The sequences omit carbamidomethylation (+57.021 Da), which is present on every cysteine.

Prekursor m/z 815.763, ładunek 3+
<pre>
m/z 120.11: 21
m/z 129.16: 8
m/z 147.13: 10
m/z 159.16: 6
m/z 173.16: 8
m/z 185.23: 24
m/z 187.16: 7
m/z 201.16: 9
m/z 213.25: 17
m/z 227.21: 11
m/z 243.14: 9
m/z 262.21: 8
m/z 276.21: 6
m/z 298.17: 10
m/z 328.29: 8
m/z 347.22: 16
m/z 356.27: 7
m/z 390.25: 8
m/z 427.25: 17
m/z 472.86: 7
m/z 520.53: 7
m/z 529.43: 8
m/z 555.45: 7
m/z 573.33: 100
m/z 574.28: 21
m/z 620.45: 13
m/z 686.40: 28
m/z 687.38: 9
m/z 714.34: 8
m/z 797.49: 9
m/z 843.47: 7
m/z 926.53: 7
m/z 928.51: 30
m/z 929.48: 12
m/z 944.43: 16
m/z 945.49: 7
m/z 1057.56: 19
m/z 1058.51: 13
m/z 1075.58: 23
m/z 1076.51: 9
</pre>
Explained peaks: 147.13 (y1) | 276.21 (y2) | 347.22 (y3) | 573.33 (y5) | 686.40 (y6) | 928.51 (y8) | 1075.58 (y9) | 213.25 (b2) | 328.29 (b3) | 714.34 (b6) | 843.47 (b7) | 944.43 (b8) | 472.86 (b8 2+) | 1057.56 (b9) | 529.43 (b9 2+) | 129.16 (y1-H2O) | 555.45 (y5-H2O) | 797.49 (y7-NH3) | 926.53 (b8-H2O) | 620.45 (b11-H2O 2+) | 185.23 (a2) | 120.11 (immonium F) | 574.28 (y5 isotope) | 687.38 (y6 isotope) | 929.48 (y8 isotope) | 945.49 (b8 isotope) | 1076.51 (y9 isotope)
Leading candidate: VLDEKEETLLSLFNQLPEAEK [firm, 99%]
Formula: C109H177N25O38; Intensity explained: 79%; Bond coverage: 13 of 20; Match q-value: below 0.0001; Order taken from the database: V1-L2, E4-E6, L10-L12, N14-Q15, P17-E18

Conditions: The proteins underwent trypsin digestion. The instrument used was Orbitrap Fusion Lumos. Fragment m/z values are accurate only to about 0.5.